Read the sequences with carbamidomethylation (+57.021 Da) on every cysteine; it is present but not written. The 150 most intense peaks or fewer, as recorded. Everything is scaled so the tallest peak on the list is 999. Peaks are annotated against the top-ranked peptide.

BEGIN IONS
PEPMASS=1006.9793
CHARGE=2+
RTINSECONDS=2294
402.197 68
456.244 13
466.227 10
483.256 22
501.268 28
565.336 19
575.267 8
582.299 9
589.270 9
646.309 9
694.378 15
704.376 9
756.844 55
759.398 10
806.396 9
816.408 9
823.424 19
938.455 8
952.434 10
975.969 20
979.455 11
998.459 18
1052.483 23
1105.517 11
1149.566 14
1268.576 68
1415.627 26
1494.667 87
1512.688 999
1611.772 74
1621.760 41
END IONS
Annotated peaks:
y5 565.336
y6 694.378
y7 823.424
y8 938.455
y9 1052.483
y11 1268.576
y12 1415.627
y13 1512.688
y13²⁺ 756.844
y14 1611.772
y14²⁺ 806.396
b4 402.197
b5 501.268
y13-H2O 1494.667
b5-H2O 483.256
parent-NH3²⁺ 998.459
Peptide candidates: {"SSVQVPFSENDEEGFLTK": "90%"}
PTMs: none; Chemical formula: C88H133N21O33; Theoretical neutral mass: 2011.9375 Da; Explained intensity: 89%; Bonds covered: 9 of 17; Precursor neutral mass: 2011.944 Da; Order not fixed by the main ion series: S1-Q4, S8-E9, G14-K18

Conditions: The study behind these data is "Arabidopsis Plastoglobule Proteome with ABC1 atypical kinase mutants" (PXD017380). The sample derives from Arabidopsis thaliana. Experimental condition: strain: Col-0; time: 2.5 weeks growth; medium: soil, 16 hour photoperiod. Digested with trypsin. Instrument: Q Exactive.